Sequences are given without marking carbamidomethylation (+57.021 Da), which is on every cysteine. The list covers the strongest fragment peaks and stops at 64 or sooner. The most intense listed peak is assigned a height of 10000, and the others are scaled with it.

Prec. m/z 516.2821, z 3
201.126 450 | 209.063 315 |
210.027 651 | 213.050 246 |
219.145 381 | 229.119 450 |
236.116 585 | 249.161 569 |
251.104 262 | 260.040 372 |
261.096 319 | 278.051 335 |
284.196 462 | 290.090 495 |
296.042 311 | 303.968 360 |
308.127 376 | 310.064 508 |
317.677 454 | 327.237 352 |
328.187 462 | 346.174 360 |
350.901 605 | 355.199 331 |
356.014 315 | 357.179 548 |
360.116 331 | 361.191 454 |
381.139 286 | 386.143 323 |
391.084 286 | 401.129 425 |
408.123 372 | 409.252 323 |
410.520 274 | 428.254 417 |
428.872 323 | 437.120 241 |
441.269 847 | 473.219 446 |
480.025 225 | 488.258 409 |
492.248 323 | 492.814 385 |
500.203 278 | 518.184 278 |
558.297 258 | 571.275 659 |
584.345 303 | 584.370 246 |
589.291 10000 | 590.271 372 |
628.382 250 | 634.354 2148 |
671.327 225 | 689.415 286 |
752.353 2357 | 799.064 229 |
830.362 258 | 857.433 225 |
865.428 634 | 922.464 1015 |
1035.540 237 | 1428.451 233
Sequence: DIVIAACGIPQYVK - 60%
Observed mass: 1545.824 Da
Ion assignments:
* 201.126 = a2
* 229.119 = b2
* 317.677 = y5²⁺
* 328.187 = b3
* 409.252 = y3
* 441.269 = b4
* 634.354 = y5
* 1035.540 = y9

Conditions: The sample was prepared from Saccharomyces cerevisiae. Cleaved with trypsin. The instrument in this experiment was impact II. The peak lists were processed by MaxQuant, which moves fragments of known charge to their 1+ m/z.